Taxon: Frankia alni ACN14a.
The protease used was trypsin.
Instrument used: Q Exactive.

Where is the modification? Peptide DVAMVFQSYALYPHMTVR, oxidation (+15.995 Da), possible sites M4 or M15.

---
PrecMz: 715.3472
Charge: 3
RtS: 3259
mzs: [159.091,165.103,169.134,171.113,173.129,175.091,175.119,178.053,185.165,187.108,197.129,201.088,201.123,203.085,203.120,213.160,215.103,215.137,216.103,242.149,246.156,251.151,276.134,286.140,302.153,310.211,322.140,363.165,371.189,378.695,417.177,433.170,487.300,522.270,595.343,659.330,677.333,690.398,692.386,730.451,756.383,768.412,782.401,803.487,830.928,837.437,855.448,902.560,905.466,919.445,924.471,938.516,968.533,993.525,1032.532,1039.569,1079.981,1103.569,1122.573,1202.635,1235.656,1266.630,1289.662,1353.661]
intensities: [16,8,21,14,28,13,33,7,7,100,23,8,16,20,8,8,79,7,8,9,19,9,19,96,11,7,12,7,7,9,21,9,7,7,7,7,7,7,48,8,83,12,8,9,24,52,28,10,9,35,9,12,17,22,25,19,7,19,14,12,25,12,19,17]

Position of the modification: M15. Written out: DVAMVFQSYALYPHM(ox)TVR. For y6 at 756.383, y7 at 919.445 and y8 at 1032.532, M15 gives a match and placement on M4 gives none.

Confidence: confident
Peaks accounted for:
175.119	y1
522.270	y4
659.330	y5
756.383	y6
378.695	y6^2
919.445	y7
1032.532	y8
1103.569	y9
1266.630	y10
1353.661	y11
677.333	y11^2
215.103	b2
286.140	b3
417.177	b4
692.386	y6-64
855.448	y7-64
968.533	y8-64
1039.569	y9-64
1202.635	y10-64
1289.662	y11-64
187.108	a2
171.113	internal VA
173.129	internal TV-28
175.091	internal AM-28
201.123	internal TV
203.085	internal AM
276.134	internal FQ
302.153	internal VAM
322.140	internal SYA
363.165	internal FQS